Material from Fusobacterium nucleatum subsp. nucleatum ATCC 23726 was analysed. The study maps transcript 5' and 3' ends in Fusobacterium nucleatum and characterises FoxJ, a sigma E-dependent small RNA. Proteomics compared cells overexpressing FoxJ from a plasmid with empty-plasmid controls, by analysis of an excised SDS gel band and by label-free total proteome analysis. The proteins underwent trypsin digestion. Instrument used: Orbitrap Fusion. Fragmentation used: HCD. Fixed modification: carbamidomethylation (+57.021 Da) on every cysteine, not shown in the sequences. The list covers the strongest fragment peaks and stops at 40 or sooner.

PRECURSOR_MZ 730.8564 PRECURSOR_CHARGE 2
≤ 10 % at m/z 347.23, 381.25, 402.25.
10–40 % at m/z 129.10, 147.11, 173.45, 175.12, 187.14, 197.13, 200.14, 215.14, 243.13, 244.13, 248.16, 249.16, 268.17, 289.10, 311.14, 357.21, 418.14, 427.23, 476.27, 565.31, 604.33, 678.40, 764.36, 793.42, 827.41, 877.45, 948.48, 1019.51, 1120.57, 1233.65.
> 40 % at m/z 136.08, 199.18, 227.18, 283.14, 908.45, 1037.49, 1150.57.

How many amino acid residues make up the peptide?
The peptide has 11 residues.

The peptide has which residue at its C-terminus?
It is arginine (R).

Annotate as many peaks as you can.
| m/z | ion |
|---|---|
| 136.08 | imm(Y) |
| 175.12 | y1+ |
| 215.14 | int(IE-CO) |
| 243.13 | int(IE) |
| 283.14 | a2+ |
| 311.14 | b2+ |
| 402.25 | y3+ |
| 565.31 | y4+ |
| 678.40 | y5+ |
| 793.42 | y6+ |
| 908.45 | y7+ |
| 1037.49 | y8+ |
| 1150.57 | y9+ |

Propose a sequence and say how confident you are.
#1 FYIEDDLYQVR | 99%
Likely interfering peptide: LIITAAICGAEVTK (2+, m/z 730.41): y1+ 147.11, b2+ 227.18, y2+ 248.16, y3+ 347.23, y4+ 476.27, y6+ 604.33, y7+ 764.36, y8+ 877.45, y9+ 948.48, y11+ 1120.57, y12+ 1233.65